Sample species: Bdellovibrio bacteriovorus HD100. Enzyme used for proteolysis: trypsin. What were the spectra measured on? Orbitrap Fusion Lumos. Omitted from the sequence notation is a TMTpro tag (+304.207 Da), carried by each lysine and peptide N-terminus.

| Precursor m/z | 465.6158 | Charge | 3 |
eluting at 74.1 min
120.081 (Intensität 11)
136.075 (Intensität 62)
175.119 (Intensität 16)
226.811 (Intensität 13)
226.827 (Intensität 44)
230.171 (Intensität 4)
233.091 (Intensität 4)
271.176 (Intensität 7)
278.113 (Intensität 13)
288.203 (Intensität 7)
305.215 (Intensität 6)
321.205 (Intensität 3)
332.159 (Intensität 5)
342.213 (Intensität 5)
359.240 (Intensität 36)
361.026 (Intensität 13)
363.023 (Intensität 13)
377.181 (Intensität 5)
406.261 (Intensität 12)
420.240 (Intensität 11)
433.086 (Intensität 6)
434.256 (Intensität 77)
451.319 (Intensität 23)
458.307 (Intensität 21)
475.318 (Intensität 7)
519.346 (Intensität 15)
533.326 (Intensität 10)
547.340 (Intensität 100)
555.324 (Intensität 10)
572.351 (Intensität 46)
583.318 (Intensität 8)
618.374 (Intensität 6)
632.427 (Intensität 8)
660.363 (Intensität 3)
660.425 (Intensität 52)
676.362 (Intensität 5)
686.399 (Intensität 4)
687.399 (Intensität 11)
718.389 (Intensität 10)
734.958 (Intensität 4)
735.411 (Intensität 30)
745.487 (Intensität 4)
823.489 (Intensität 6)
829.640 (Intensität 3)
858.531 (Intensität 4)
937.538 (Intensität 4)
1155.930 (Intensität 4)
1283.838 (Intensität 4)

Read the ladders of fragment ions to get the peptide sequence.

Charge 3+ and m/z 465.6158 put the neutral mass of the precursor at 1393.826 Da.

y fragments, read from the C-terminus, starting with one water and one proton (19.018):
y1 175.119: +156.101 = R
y2 288.203: +113.084 = L/I
y3 359.240: +71.037 = A
y4 458.307: +99.067 = V
y5 572.351: +114.044 = N
y6 735.411: +163.060 = Y
How far from the last y ion to MH+? 659.42 = a gap of unknown composition

b series, read from the N-terminus, beginning at a proton (1.007):
b1 434.256: +433.249 = E with the terminal +304.21
b2 547.340: +113.084 = L/I
b3 660.425: +113.085 = L/I
b4 823.489: +163.064 = Y
b5 937.538: +114.049 = N

Assigned peptide ELLYNVAIR, theoretical mass 1393.825 Da. Note that the steps do not separate L from I.

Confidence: very high, 99%
Matched peaks:
  136.075 Y immonium
  175.119 y1
  271.176 y2-NH3
  278.113 int YN
  288.203 y2
  305.215 cleaved tag
  342.213 y3-NH3
  359.240 y3
  377.181 int YNV
  406.261 a1
  434.256 b1
  458.307 y4
  519.346 a2
  547.340 b2
  555.324 y5-NH3
  572.351 y5
  632.427 a3
  660.425 b3
  718.389 y6-NH3
  735.411 y6
  823.489 b4
  937.538 b5